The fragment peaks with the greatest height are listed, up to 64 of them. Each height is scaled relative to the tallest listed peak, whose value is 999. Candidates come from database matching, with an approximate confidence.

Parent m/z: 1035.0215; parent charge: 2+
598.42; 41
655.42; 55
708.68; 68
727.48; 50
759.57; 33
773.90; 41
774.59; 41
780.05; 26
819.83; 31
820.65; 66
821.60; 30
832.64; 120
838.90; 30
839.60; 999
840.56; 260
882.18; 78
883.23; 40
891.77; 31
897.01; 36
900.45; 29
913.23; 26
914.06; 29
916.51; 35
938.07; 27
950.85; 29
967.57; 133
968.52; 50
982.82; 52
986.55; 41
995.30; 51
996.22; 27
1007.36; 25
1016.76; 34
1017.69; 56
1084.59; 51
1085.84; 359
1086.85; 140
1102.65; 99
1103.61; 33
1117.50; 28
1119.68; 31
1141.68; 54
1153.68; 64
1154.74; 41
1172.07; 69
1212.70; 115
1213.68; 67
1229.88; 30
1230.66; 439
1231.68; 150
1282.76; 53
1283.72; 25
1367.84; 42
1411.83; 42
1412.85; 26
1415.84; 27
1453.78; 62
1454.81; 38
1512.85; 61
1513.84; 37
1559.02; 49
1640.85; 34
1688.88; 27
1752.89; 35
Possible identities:
- MLALQTEEDAQPSGPLAAAR [99%]
Modifications: none
Monoisotopic mass: 2068.0259 Da
Mass error: +1.2 ppm
Share of listed intensity explained: 59%
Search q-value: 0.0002
Measured neutral mass: 2068.028 Da
Assignments:
| m/z | ion |
|---|---|
| 839.60 | y9 |
| 1230.66 | b11 |
| 840.56 | y9 13C |
| 1231.68 | b11 13C |
| 967.57 | y10 |
| 1212.70 | b11-H2O |
| 1102.65 | b10 |
| 1153.68 | y12 |
| 1453.78 | b14-H2O |
| 1512.85 | y15 |
| 655.42 | y7 |
| 1282.76 | y13 |
| 1084.59 | b10-H2O |
| 968.52 | y10 13C |
| 1411.83 | y14 |
| 1154.74 | y12 13C |
| 598.42 | y6 |
| 1513.84 | y15 13C |
| 916.51 | b8 |
| 1752.89 | b17 |
| 1640.85 | y16 |
| 759.57 | a7 |
| 1103.61 | b10 13C |
| 1412.85 | y14 13C |
| 1283.72 | y13 13C |

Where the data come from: Sample: Chlamydomonas reinhardtii. Native lysis (liquid N2 grinding, freeze-thaw, NP40 buffer, sonication) or CelLytic PN nuclear extraction; SEC (BioSep-SEC-s4000) or mixed-bed ion exchange (PolyWAX-PolyWAX-PolyCAT); trypsin digestion (SP3 or in solution); C18 desalting; 75 min topspeed CID LC-MS/MS on Orbitrap Fusion or Fusion Lumos. Recorded for this sample: run type: fraction series; strain: UTEX 2337 (cell wall-less); material: whole cells; extract: nuclear extract (CelLytic PN kit); method: size exclusion fractionation (BioSep-SEC-s4000), Orbitrap Fusion; fraction: 27. Proteins were digested with trypsin. Fragments were measured at unit resolution, so match them within 0.5 m/z.